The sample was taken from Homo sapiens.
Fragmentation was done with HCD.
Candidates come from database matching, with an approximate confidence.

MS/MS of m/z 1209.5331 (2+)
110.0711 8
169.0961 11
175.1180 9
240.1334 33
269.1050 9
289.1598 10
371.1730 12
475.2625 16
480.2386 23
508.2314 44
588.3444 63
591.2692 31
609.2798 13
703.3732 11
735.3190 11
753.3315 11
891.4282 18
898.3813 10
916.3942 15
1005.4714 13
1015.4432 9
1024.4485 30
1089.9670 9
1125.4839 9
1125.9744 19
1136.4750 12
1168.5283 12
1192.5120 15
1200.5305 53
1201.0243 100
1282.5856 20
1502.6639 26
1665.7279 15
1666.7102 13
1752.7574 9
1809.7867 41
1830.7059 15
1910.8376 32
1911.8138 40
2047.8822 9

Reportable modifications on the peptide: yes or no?
No.

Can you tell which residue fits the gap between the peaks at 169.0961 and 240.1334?
Observed 71.0373, residue mass 71.0371, matched to alanine (A).

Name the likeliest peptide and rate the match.
1. PAAMHTGSYGYNYNGMDLSVNR: 99%

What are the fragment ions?
175.1180: y1
289.1598: y2
475.2625: y4
588.3444: y5
703.3732: y6
891.4282: y8
1005.4714: y9
1168.5283: y10
1282.5856: y11
1502.6639: y13
1665.7279: y14
1752.7574: y15
1809.7867: y16
1910.8376: y17
2047.8822: y18
1024.4485: y18^2
1089.9670: y19^2
1125.4839: y20^2
169.0961: b2
240.1334: b3
371.1730: b4
508.2314: b5
609.2798: b6
753.3315: b8
916.3942: b9
1136.4750: b11
1830.7059: b17
1015.4432: y18-18^2
591.2692: b6-18
735.3190: b8-18
898.3813: b9-18
480.2386: a5
1200.5305: prec-18^2
1201.0243: prec-17^2
269.1050: internal MH
110.0711: imm(H)

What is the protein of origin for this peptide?
Homeobox protein Hox-B5 (HOXB5, P09067), residues 37 to 58.

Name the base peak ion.
At m/z 1201.0243 the ion is prec-17^2, which denotes the whole peptide after loss of ammonia.

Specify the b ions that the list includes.
b2, b3, b4, b5, b6, b8, b9, b11 and b17.